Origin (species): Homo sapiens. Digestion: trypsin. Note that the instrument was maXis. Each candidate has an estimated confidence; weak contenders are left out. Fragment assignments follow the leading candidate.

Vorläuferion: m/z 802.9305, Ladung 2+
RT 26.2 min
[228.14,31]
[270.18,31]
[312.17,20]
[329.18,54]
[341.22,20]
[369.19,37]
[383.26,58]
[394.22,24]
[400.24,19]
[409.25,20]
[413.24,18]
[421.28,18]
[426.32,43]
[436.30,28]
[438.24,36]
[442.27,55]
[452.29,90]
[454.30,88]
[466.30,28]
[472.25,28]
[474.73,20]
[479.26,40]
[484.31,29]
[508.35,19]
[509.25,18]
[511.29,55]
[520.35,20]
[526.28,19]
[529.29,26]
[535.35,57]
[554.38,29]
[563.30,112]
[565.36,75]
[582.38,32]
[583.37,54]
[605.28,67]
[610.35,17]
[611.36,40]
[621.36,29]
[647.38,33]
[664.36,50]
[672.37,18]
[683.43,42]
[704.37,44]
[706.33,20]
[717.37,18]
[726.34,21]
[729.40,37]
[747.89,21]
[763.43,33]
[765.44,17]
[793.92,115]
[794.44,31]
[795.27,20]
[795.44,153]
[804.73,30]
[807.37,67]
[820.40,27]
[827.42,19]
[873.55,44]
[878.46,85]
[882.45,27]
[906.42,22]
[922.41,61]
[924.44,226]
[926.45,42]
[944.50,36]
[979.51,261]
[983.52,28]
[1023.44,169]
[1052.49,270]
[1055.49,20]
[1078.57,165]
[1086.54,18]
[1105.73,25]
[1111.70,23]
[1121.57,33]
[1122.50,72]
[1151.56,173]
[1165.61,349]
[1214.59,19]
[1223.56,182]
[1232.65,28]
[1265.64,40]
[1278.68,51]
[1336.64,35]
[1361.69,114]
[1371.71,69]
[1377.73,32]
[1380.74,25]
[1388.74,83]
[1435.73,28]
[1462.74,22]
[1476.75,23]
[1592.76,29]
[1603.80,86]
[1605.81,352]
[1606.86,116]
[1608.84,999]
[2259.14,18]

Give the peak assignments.
726.34 [y(6)] | 924.44 [y(8)] | 1052.49 [y(10)] | 1151.56 [y(11)] | 1377.73 [y(13)] | 228.14 [b(2)] | 341.22 [b(3)] | 454.30 [b(4)] | 1371.71 [b(13)] | 906.42 [y(8)-H2O] | 436.30 [b(4)-H2O] | 793.92 [prec-H2O^2+]

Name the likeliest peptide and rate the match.
- QVLLVGAPTYDDVSK (prob. 0.98)